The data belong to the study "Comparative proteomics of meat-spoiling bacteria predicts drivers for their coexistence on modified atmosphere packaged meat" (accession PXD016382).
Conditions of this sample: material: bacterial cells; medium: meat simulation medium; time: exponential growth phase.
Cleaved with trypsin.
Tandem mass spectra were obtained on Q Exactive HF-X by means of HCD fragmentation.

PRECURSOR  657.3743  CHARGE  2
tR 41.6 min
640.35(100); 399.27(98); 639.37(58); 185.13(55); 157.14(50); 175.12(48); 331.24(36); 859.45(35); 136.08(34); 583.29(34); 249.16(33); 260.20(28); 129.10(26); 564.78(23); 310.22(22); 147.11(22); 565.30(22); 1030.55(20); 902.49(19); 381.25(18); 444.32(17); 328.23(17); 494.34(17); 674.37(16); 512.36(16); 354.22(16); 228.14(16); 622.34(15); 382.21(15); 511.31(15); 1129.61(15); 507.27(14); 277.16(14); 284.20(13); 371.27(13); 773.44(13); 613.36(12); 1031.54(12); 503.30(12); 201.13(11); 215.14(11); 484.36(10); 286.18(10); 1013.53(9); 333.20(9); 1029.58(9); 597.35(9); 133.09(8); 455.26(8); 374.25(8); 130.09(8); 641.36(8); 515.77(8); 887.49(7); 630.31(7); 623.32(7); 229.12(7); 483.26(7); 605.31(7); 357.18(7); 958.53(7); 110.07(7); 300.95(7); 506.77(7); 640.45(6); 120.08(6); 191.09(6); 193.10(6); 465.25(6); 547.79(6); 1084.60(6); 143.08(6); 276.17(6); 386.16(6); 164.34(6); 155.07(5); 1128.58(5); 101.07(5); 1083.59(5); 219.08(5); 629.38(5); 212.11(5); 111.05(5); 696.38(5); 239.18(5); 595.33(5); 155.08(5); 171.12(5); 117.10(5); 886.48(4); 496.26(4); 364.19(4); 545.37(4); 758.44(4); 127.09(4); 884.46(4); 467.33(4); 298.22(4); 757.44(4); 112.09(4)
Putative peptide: AIVQEVYHNLK
ID confidence: very high
Modified residues: none
Share of listed intensity explained: 28%
Bond coverage: 9 of 10
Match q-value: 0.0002
Precursor neutral mass: 1312.734 Da
Interpreted peaks: b(2) = 185.13; a(2) = 157.14; imm. Y = 136.08; y(2) = 260.20; y(1)-H2O = 129.10; y(1) = 147.11; y(8) = 1030.55; y(7) = 902.49; y(5) = 674.37; y(4) = 511.31; y(9) = 1129.61; y(8)-NH3^2 = 507.27; b(3) = 284.20; y(6) = 773.44; y(8)-NH3 = 1013.53; y(3) = 374.25; y(1)-NH3 = 130.09; y(8)^2 = 515.77; VQE internal = 357.18; imm. H = 110.07; y(8)-H2O^2 = 506.77; imm. Q = 101.07